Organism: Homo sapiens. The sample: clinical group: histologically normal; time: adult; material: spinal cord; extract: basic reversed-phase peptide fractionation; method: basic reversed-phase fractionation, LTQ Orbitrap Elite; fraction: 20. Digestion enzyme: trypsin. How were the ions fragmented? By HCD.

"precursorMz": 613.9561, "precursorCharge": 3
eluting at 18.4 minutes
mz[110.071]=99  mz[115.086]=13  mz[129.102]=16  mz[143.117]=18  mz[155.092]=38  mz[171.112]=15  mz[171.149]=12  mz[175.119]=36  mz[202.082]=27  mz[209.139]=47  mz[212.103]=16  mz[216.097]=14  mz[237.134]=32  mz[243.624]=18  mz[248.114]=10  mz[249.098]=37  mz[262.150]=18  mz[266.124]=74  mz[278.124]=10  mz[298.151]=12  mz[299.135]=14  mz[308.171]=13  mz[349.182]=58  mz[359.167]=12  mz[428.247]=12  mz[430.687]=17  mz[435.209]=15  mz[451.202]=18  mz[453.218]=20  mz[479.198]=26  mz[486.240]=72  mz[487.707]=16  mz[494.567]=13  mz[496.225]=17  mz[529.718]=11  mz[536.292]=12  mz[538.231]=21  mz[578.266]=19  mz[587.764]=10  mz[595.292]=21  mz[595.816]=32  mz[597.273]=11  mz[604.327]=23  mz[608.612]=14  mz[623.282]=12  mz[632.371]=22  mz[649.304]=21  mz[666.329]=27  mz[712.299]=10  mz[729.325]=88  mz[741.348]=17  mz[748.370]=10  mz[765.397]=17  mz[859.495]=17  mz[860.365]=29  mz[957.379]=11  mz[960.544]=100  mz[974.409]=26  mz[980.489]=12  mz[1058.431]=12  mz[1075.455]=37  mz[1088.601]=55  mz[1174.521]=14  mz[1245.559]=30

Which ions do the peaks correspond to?
175.119 = y(1), 262.150 = y(2), 349.182 = y(3), 486.240 = y(4), 243.624 = y(4)²⁺, 729.325 = y(6), 860.365 = y(7), 430.687 = y(7)²⁺, 974.409 = y(8), 487.707 = y(8)²⁺, 1075.455 = y(9), 538.231 = y(9)²⁺, 1174.521 = y(10), 587.764 = y(10)²⁺, 1245.559 = y(11), 623.282 = y(11)²⁺, 741.348 = y(13)²⁺, 494.567 = y(13)³⁺, 359.167 = b(3), 496.225 = b(4), 595.292 = b(5), 298.151 = b(5)²⁺, 666.329 = b(6), 765.397 = b(7), 980.489 = b(9), 597.273 = y(5)-H2O, 712.299 = y(6)-NH3, 957.379 = y(8)-NH3, 1058.431 = y(9)-NH3, 529.718 = y(9)-NH3²⁺, 479.198 = b(4)-NH3, 578.266 = b(5)-NH3, 649.304 = b(6)-NH3, 748.370 = b(7)-NH3, 143.117 = int. VA-CO, 171.112 = int. VA, 209.139 = int. HV-CO, 216.097 = int. TN, 237.134 = int. HV, 308.171 = int. HVA, 110.071 = immonium H

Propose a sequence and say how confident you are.
1) SN(deam)RHVAVTNMNEHSSR | 0.95